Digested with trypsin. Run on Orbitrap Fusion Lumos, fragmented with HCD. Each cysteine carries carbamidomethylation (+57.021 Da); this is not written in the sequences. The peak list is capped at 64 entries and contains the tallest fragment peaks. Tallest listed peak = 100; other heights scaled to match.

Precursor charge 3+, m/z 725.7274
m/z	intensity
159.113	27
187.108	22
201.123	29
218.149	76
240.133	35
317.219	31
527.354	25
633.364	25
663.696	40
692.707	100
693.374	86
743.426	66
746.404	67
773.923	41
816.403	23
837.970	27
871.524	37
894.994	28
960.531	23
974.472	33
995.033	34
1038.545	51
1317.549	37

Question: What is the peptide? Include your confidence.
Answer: VSAENKYGVGEGLKSEPIVAK [firm]

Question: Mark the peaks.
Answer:
159.11	y3²⁺
187.11	b2
201.12	y2-NH3
218.15	y2
240.13	b3-H2O
317.22	y3
527.35	y5
663.70	y19³⁺
692.71	y20³⁺
743.43	y7
773.92	y15²⁺
816.40	b16-NH3²⁺
837.97	y16²⁺
871.52	y8
894.99	y17²⁺
995.03	y19²⁺
1038.55	y20²⁺